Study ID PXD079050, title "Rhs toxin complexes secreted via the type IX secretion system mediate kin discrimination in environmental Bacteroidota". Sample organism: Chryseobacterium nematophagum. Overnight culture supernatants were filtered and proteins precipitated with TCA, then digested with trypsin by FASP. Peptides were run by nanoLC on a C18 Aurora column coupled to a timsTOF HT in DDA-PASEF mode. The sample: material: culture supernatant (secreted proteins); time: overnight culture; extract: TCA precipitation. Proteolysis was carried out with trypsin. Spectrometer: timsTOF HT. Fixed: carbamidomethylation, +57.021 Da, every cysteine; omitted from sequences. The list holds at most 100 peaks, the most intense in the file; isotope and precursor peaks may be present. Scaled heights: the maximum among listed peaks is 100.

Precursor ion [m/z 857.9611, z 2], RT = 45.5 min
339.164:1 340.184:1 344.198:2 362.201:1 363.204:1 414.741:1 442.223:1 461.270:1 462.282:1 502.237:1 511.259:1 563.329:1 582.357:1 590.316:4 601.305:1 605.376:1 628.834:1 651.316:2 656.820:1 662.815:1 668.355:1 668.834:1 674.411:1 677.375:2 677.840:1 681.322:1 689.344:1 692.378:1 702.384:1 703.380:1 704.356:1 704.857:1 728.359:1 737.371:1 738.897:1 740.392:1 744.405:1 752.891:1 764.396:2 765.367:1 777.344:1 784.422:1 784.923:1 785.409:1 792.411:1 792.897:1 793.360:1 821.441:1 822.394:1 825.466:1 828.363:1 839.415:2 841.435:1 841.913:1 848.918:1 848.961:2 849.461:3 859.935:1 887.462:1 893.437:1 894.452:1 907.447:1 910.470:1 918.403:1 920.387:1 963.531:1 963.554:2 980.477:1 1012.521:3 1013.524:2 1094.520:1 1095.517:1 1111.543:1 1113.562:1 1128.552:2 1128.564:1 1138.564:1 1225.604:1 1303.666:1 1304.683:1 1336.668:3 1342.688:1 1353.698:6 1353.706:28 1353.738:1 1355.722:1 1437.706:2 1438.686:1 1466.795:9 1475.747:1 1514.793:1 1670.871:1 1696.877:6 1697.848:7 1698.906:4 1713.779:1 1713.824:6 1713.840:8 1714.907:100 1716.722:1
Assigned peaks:
461.27 → y4
590.32 → y5
1128.55 → y9
628.83 → y10²⁺
1353.71 → y11
1466.80 → y12
784.42 → y13²⁺
702.38 → b6
1012.52 → b8
728.36 → b12²⁺
1111.54 → y9-NH3
1336.67 → y11-NH3
668.36 → y11-H2O²⁺
668.83 → y11-NH3²⁺
344.20 → b3-H2O
1437.71 → b12-H2O
1438.69 → b12-NH3
848.96 → parent-H2O²⁺
849.46 → parent-NH3²⁺
1714.91 → parent
651.32 → internal-PKDYF
764.40 → internal-PKDYFI
784.92 → y13²⁺ M+1
1013.52 → b8 M+1
Possible peptides: {"FTLPKDYFIESNLK": "99%"}
Error: +5.8 ppm
Share of listed intensity explained: 65%
Backbone bonds with an ion: 10 of 13
Neutral mass: 1713.908 Da
Residues the ladder does not order: Y7-F8, S11-N12, L13-K14